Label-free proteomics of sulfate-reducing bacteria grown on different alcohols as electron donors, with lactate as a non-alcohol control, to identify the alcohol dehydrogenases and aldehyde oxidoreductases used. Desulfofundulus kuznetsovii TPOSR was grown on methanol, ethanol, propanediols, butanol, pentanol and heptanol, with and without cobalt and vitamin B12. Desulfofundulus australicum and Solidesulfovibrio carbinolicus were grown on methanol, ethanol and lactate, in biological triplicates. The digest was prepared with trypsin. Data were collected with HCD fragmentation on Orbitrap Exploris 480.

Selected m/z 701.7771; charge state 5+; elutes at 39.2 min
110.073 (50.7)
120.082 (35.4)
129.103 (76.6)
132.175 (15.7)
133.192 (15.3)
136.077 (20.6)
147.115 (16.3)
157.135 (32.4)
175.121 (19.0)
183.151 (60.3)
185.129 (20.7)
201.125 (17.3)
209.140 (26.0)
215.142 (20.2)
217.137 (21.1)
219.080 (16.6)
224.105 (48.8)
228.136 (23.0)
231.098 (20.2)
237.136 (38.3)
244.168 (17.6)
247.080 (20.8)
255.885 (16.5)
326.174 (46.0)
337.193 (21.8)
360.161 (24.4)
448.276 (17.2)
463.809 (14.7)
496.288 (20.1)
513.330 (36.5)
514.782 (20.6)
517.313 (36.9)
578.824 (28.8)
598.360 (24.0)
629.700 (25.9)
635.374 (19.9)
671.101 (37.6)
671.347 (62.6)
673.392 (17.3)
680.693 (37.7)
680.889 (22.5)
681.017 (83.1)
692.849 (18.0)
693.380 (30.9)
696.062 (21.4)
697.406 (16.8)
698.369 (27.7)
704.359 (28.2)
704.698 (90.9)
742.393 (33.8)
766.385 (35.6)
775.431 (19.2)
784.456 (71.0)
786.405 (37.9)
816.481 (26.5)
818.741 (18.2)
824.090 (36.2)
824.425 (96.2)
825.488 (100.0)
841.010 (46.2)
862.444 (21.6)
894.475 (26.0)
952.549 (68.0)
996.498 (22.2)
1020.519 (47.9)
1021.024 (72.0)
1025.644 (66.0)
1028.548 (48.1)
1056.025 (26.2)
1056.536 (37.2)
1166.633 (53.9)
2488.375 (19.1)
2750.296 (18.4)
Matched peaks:
- y1, 175.12
- y5, 517.31
- y7, 816.48
- y9, 1028.55
- y9(2+), 514.78
- y10(2+), 578.82
- y18(2+), 1020.52
- y18(3+), 680.69
- y19(2+), 1056.03
- y19(3+), 704.36
- y22(3+), 824.09
- b2, 228.14
- b8, 825.49
- parent-NH3(5+), 698.37
- internal PID, 326.17
- internal IDM, 360.16
- imm(H), 110.07
- imm(Y), 136.08
- y22(3+) isotope, 824.43
- y18(2+) isotope, 1021.02
Suggested sequence: NLDKLAGLPIDMIAPSHGQVYDKPDWIVAATR
Confidence: 90%
Mods: none
Chemical formula: C158H250N42O46S
Precursor error: +7.3 ppm
Intensity explained: 32%
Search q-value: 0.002
Neutral mass: 3503.849 Da
Residues the ladder does not order: N1-L2, D3-L8, P9-I10, D11-I13, P15-D22, P24-D25, W26-I27, V28-T31